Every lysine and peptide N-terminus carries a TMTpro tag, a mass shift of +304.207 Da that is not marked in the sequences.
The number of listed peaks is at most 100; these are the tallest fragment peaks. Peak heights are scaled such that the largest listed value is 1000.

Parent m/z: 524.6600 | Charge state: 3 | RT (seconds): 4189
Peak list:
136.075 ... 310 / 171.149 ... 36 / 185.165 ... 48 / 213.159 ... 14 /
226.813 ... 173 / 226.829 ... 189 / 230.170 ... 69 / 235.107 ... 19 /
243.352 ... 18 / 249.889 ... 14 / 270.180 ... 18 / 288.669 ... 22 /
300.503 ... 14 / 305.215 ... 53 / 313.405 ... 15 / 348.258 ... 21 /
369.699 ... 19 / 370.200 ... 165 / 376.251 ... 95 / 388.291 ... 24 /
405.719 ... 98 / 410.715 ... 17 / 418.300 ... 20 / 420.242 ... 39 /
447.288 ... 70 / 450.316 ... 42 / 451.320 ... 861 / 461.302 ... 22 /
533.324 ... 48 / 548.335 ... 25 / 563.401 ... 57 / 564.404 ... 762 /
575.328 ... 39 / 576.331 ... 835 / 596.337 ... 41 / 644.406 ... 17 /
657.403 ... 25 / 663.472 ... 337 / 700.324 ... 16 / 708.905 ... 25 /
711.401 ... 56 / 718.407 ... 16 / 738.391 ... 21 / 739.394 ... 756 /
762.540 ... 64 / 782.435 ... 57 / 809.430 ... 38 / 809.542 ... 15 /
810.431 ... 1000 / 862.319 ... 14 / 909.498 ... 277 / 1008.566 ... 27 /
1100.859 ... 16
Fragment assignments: imm. Y = 136.08, int(VL-CO) = 185.17, int(VL) = 213.16, int(YA) = 235.11, int(AVV) = 270.18, cleaved tag = 305.22, a1 = 348.26, b1 = 376.25, b2 = 447.29, y1 = 451.32, a3 = 548.34, y2 = 564.40, b3 = 576.33, y3 = 663.47, a4 = 711.40, b4 = 739.39, y4 = 762.54, a5 = 782.44, b5 = 810.43, b6 = 909.50, b7 = 1008.57
Top hit: AAEYAVVLK (near certain)
Modified residues: only the fixed ones; Precursor mass error: +0.1 ppm; Neutral mass: 1570.958 Da; Order not shown by the fragments: none

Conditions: Proteolysis: trypsin. The instrument was Orbitrap Fusion Lumos.